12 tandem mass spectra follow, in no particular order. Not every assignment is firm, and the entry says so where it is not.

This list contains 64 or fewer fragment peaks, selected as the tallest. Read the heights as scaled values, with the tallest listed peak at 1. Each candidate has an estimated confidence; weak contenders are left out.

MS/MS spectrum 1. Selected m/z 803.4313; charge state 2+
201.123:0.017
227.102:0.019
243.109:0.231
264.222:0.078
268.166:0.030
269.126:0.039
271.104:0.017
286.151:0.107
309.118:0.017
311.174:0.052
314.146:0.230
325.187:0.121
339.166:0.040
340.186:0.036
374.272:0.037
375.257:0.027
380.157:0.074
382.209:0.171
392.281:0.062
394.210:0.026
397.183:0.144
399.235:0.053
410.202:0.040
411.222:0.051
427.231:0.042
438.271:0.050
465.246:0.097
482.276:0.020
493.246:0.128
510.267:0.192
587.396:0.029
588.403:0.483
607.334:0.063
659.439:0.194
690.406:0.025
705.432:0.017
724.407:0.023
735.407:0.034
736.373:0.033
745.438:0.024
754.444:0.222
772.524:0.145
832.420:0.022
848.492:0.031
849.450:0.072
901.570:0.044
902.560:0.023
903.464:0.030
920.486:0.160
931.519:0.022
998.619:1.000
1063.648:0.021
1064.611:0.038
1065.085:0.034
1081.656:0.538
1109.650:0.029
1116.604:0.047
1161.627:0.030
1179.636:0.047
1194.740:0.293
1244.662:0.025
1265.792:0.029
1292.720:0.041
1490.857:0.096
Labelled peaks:
y2 264.222
y3 392.281
y5 588.403
y6 659.439
y7 772.524
y8 901.570
y9 998.619
y10 1179.636
y11 1292.720
b3 243.109
b4 314.146
b5 427.231
y3-H2O 374.272
y3-NH3 375.257
y10-H3PO4 1081.656
y10-H2O 1161.627
y11-H3PO4 1194.740
b5-NH3 410.202
b6-H3PO4 510.267
b9-H3PO4 849.450
b10-H3PO4 920.486
b12-H3PO4 1116.604
b13-H3PO4 1244.662
a4 286.151
a5 399.235
precursor-H3PO4 2+ 754.444
int. PE 227.102
int. APV 268.166
int. PVQ 325.187
int. PEL 340.186
int. PELA 411.222
int. PVQI 438.271
Proposed peptide: AGNALT(ph)PELAPVQIK(+4)
Posterior probability: 0.99
Alternative assignments: -

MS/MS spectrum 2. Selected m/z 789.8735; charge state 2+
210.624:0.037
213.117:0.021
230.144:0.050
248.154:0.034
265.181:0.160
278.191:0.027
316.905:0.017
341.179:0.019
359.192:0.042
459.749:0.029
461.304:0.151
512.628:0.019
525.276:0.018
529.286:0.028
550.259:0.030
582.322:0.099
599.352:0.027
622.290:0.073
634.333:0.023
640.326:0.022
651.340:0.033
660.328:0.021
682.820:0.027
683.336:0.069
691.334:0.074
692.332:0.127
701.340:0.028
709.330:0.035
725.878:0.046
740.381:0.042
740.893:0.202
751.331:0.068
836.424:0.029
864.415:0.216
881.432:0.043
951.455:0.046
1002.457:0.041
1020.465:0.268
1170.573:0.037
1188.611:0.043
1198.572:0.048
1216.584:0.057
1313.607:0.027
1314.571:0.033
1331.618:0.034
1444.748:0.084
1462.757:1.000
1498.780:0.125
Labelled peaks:
y2 265.181
y4 461.304
b5 622.290
b6 751.331
b7 864.415
b8 951.455
b11 1314.571
y2-NH3 248.154
b9-H3PO4 1020.465
b11-H3PO4 1216.584
a7 836.424
precursor-H3PO4 2+ 740.893
Proposed peptide: R(+6)SQEDEISS(ph)PVNK(+4)
Posterior probability: 0.98
Alternative assignments: -

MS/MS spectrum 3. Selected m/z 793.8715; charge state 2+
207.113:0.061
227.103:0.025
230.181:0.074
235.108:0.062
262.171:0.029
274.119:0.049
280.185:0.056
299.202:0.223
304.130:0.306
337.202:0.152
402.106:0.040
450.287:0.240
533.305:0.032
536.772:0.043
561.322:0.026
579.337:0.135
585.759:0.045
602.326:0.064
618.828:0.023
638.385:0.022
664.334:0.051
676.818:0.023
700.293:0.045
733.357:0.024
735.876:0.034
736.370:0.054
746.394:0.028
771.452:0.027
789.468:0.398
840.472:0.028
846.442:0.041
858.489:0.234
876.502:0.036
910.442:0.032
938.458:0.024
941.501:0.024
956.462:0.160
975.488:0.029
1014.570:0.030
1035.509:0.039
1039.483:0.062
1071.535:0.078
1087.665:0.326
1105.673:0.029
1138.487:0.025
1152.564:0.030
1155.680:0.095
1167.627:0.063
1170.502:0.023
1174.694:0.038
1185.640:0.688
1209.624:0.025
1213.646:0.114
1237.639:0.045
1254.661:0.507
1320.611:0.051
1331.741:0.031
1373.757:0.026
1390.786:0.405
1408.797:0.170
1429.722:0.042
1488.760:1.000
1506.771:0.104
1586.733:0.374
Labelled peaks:
y3 337.202
y4 450.287
y7 789.468
y8 956.462
y10 1185.640
y11 2+ 676.818
b2 235.108
b3 402.106
y2-H2O 262.171
y5-H2O 561.322
y7-H2O 771.452
y8-H3PO4 858.489
y8-H2O 938.458
y10-H3PO4 1087.665
y10-H2O 1167.627
y11-H3PO4 1254.661
b3-H3PO4 304.130
b5-H3PO4 533.305
b8-H3PO4 910.442
b9-H3PO4 1039.483
b10-H3PO4 1152.564
a2 207.113
precursor 1586.733
int. PK(+4) 230.181
Proposed peptide: SFS(ph)PK(+4)S(ph)PLELGEK(+4)
Posterior probability: 0.98
Alternative assignments: -

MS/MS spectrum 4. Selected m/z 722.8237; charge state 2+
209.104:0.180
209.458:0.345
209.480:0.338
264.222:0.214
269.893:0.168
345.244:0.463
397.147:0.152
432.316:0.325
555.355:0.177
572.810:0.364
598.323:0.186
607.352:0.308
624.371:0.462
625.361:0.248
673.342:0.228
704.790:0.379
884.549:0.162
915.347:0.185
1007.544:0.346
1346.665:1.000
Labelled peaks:
y2 264.222
y4 432.316
b4 397.147
y10-H3PO4 1007.544
y11-H3PO4 2+ 572.810
b9-H3PO4 915.347
Proposed peptide: SDHGAYSQS(ph)PAIK(+4)
Posterior probability: 0.40
Alternative assignments: SDHGAYS(ph)QSPAIK(+4) 0.15

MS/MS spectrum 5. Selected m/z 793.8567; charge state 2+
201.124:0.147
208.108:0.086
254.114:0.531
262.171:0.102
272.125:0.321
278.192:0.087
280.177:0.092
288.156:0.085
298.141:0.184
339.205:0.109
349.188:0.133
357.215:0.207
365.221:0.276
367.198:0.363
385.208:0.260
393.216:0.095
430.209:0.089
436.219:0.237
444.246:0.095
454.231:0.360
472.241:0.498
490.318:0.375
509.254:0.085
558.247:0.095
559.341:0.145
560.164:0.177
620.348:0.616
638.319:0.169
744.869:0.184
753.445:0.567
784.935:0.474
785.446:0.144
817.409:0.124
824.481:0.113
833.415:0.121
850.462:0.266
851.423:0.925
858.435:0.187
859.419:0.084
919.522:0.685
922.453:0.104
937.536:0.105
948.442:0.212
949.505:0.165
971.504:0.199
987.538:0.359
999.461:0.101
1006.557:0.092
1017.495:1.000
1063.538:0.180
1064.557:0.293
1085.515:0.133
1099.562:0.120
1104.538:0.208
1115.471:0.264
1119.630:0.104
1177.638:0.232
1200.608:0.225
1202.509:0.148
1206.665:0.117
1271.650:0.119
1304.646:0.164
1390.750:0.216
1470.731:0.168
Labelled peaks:
y2 280.177
y4 490.318
y7 851.423
y9 1115.471
y9 2+ 558.247
y10 1202.509
b3 272.125
b4 385.208
b5 472.241
y2-H2O 262.171
y5-H3PO4 559.341
y7-H3PO4 753.445
y7-H2O 833.415
y9-H3PO4 1017.495
y9-H3PO4 2+ 509.254
y10-H3PO4 1104.538
y12-H3PO4 1304.646
b3-H2O 254.114
b4-H2O 367.198
b5-H2O 454.231
b7-H3PO4 638.319
a4 357.215
a5 444.246
precursor-H3PO4 2+ 744.869
int. SL 201.124
int. SLS 288.156
Proposed peptide: SPSLSPS(ph)PPS(ph)PLEK(+4)
Posterior probability: 0.99
Alternative assignments: -

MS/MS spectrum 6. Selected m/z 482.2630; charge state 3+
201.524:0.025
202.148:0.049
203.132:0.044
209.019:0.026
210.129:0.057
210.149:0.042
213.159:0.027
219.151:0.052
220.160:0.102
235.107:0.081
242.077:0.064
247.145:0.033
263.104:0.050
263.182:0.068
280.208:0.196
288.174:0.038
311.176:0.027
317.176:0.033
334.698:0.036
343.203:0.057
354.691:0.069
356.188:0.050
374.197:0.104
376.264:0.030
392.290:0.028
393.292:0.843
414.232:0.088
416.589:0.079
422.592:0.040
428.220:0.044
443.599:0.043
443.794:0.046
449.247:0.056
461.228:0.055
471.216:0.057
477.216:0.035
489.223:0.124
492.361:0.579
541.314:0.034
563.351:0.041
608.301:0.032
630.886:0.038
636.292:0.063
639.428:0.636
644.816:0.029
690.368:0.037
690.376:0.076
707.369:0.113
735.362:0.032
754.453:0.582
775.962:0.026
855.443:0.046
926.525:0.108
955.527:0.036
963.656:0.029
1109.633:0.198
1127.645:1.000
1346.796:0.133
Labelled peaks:
y2 280.208
y3 393.292
y4 492.361
y5 639.428
y6 754.453
y7 2+ 443.794
b2 220.160
b8 2+ 477.216
y2-NH3 263.182
y3-NH3 376.264
y10-H3PO4 1127.645
b2-H2O 202.148
b2-NH3 203.132
b5-H3PO4 461.228
b7-H3PO4 2+ 354.691
b8-H3PO4 855.443
int. VI 213.159
int. FV-CO 219.151
int. DF-CO 235.107
int. FV 247.145
int. DF 263.104
Proposed peptide: SK(+4)GS(ph)DK(+4)DFVIVR(+6)
Posterior probability: 0.90
Alternative assignments: S(ph)K(+4)GSDK(+4)DFVIVR(+6) 0.05

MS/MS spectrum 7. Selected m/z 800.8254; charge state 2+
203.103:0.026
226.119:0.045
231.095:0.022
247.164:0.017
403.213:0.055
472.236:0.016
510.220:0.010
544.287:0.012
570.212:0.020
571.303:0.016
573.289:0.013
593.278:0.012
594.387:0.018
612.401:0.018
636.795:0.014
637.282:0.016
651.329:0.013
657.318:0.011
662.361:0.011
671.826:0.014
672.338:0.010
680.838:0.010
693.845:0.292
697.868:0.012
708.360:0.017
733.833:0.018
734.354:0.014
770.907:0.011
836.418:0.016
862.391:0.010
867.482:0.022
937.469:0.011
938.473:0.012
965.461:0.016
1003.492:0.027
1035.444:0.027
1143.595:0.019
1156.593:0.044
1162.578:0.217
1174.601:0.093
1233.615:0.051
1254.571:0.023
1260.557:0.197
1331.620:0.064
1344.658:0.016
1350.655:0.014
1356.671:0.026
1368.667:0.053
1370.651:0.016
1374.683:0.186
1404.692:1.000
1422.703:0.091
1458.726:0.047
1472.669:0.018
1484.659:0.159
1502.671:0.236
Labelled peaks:
b2 231.095
y5-H3PO4 612.401
y8-H3PO4 965.461
y10-H3PO4 2+ 593.278
y11-H3PO4 2+ 636.795
a2 203.103
Proposed peptide: TESGYGS(ph)ESS(ph)LR(+6)R(+6)
Posterior probability: 0.25
Alternative assignments: TESGYGS(ph)ES(ph)SLR(+6)R(+6) 0.20; TESGY(ph)GSESS(ph)LR(+6)R(+6) 0.05; TESGY(ph)GSES(ph)SLR(+6)R(+6) 0.05

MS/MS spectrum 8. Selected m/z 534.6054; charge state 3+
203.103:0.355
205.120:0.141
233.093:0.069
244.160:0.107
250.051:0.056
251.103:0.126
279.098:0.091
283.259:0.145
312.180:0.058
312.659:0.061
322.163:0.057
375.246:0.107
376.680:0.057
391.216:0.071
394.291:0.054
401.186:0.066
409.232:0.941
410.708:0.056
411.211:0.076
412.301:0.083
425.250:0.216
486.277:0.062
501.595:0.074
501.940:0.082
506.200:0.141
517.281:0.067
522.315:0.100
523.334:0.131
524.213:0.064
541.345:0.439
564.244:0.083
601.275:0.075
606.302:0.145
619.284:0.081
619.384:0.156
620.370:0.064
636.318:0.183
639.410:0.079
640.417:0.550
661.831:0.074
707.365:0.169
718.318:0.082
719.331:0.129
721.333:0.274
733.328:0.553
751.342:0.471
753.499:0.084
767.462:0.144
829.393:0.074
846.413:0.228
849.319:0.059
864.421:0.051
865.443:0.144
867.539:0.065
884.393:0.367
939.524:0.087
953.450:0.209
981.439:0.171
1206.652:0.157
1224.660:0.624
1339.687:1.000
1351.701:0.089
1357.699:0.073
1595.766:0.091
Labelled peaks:
y2 283.259
y3 412.301
y4 541.345
y5 640.417
y6 753.499
y7 867.539
b7 849.319
y3-H2O 394.291
y4-H2O 523.334
b5-H3PO4 524.213
b7-H3PO4 751.342
b8-H3PO4 864.421
int. EEK(+4) 391.216
Proposed peptide: SSHET(ph)LNIVEEK(+4)K(+4)
Posterior probability: 0.55
Alternative assignments: S(ph)SHETLNIVEEK(+4)K(+4) 0.25; SS(ph)HETLNIVEEK(+4)K(+4) 0.15

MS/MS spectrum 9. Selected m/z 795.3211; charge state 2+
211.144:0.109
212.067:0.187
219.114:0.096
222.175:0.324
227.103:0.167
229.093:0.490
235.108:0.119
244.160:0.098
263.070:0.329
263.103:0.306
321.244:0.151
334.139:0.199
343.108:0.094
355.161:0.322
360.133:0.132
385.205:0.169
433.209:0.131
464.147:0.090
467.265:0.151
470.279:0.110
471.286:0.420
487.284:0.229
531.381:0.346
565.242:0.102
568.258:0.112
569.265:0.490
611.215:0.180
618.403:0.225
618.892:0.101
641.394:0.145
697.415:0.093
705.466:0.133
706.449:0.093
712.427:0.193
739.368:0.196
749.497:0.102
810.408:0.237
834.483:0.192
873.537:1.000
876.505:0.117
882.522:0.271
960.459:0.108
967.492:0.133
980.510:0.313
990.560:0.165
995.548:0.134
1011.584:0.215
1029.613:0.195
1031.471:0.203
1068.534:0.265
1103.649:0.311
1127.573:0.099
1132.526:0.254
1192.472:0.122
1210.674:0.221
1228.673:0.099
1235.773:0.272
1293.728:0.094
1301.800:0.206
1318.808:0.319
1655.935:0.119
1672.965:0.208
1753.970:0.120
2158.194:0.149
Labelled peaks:
y3 385.205
y9 2+ 565.242
b2 229.093
b3 360.133
y8-H3PO4 960.459
y9-H3PO4 1031.471
y10-H3PO4 1132.526
b2-NH3 212.067
b3-NH3 343.108
Proposed peptide: NNMTAS(ph)MFDLSM(ox)K(+4)
Posterior probability: 0.55
Alternative assignments: -

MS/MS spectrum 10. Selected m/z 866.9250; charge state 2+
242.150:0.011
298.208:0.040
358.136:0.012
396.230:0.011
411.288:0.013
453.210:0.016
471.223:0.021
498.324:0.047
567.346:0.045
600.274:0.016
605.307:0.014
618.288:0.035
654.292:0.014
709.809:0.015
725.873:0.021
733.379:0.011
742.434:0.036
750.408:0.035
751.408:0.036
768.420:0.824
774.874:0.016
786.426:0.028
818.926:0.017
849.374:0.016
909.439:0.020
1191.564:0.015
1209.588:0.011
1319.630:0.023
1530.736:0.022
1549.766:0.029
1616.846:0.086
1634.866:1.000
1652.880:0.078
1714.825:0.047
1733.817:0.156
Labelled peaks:
y3 396.230
y6 742.434
y7 909.439
y11 2+ 654.292
y13 2+ 774.874
b3 298.208
y11-H3PO4 1209.588
y11-H3PO4 2+ 605.307
y12-NH3 2+ 709.809
y13-H2O 1530.736
y13-H3PO4 2+ 725.873
b12-H2O 1319.630
Proposed peptide: LAIQGPEDS(ph)PSR(+6)QSR(+6)
Posterior probability: 0.85
Alternative assignments: -

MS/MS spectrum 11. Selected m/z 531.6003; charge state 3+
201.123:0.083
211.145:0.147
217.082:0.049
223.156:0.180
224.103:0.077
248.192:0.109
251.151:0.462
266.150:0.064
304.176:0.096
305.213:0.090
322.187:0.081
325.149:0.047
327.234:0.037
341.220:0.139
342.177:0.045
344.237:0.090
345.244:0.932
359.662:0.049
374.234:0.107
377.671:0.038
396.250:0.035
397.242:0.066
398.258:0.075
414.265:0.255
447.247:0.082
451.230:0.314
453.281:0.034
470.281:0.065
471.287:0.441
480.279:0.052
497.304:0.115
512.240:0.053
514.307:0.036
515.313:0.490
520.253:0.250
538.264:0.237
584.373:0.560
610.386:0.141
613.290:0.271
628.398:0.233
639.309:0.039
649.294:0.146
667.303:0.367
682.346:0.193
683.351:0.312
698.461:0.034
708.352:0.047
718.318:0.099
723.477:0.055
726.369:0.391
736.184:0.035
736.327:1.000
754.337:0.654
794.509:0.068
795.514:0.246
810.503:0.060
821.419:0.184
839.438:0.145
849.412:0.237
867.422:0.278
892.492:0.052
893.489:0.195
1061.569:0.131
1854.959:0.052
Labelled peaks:
y2 248.192
y3 345.244
y4 512.240
y5 613.290
y6 726.369
b2 251.151
b3 322.187
b4 451.230
b5 538.264
b6 667.303
b7 754.337
b7 2+ 377.671
b8 867.422
y3-H2O 327.234
y4-H3PO4 414.265
y5-H3PO4 515.313
y6-H3PO4 628.398
y6-H2O 708.352
b3-H2O 304.176
b5-H2O 520.253
b6-H2O 649.294
b6-H2O 2+ 325.149
b7-H2O 736.327
b8-H2O 849.412
a2 223.156
a6 639.309
int. SL 201.123
int. ES 217.082
Proposed peptide: HLAESESLLTS(ph)PPK(+4)
Posterior probability: 0.99
Alternative assignments: -

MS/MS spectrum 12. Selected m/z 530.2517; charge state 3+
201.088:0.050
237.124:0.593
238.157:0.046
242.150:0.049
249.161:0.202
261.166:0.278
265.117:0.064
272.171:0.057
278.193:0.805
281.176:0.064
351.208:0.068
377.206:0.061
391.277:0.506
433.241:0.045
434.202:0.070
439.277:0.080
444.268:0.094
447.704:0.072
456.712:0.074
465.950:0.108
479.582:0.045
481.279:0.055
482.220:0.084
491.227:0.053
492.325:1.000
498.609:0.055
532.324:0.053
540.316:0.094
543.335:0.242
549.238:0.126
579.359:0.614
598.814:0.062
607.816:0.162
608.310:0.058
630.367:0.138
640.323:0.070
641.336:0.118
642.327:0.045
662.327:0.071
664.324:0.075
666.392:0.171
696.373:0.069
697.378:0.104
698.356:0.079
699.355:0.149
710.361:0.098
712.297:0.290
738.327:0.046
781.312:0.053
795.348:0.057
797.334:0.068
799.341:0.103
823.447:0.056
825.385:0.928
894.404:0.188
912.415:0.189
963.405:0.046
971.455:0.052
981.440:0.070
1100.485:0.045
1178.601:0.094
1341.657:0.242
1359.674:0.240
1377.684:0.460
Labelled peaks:
y2 278.193
y3 391.277
y4 492.325
y5 579.359
y6 666.392
y12 2+ 738.327
b3 439.277
b5 641.336
y2-NH3 261.166
y5-H2O 2+ 281.176
y11-H3PO4 2+ 607.816
y12-H3PO4 1377.684
b6-H3PO4 710.361
b7-H3PO4 825.385
b8-H3PO4 912.415
b8-H3PO4 2+ 456.712
a2 249.161
Proposed peptide: LYR(+6)SDS(ph)DSSTLPR(+6)
Posterior probability: 0.95
Alternative assignments: -

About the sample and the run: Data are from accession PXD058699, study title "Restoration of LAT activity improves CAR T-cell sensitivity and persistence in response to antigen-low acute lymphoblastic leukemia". Source organism: Homo sapiens. The study asks why CD22BBz CAR T-cells respond poorly to antigen-low leukemia, using SILAC phosphoproteomics. CD22BBz CAR Jurkat cells were co-incubated for 15 minutes with NALM6 cells expressing wild-type or low CD22. Heavy and light CAR-Jurkat cells were mixed per replicate, with label-flip in two of four replicates. The protein sample was treated with trypsin for digestion. The spectra were recorded on Q Exactive HF-X. Processing: isotope clusters collapsed and converted to charge 1; other peaks left as measured.